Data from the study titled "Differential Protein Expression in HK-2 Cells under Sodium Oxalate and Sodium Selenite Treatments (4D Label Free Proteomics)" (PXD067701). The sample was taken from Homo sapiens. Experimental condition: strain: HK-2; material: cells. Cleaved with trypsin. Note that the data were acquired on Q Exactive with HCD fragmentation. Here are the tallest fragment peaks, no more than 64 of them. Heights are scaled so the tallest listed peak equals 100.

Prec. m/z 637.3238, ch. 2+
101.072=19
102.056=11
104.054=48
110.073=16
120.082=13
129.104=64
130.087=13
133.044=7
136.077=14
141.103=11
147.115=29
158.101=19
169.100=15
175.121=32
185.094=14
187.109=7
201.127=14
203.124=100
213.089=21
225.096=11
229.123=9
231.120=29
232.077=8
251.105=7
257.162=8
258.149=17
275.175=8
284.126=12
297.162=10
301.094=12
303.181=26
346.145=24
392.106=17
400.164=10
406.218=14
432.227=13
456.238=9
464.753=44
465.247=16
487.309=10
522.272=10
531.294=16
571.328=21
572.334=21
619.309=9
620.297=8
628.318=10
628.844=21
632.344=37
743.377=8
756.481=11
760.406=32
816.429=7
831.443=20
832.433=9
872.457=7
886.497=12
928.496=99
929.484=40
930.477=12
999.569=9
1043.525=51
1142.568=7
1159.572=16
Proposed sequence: MVDPAQTVEQR
Confidence: 0.99
Modified residues: none
Chemical formula: C52H88N16O19S
Monoisotopic mass: 1272.6132 Da
Backbone bonds with an ion: 9 of 10
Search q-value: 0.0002
From protein: Carnitine O-palmitoyltransferase 1, liver isoform (CPT1A, P50416)
Location: 619-629
Peptide ends: one end was not made by the enzyme
Order taken from the database: M1-V2
Matched peaks: a2 (203.12), y8 (928.50), y9 (1043.53), immonium M (104.05), y8++ (464.75), y5 (632.34), y1 (175.12), y6 (760.41), b2 (231.12), y2 (303.18), b3 (346.15), int(DP) (213.09), y7 (831.44), immonium Q (101.07), y4 (531.29), int(PA) (169.10), int(DP-CO) (185.09), int(TV) (201.13), y3 (432.23), int(DPA) (284.13), immonium E (102.06), int(PA-CO) (141.10), precursor-H2O++ (628.32), y9++ (522.27), int(PAQ) (297.16), int(VE) (229.12), y8-NH3++ (456.24), y6-NH3 (743.38)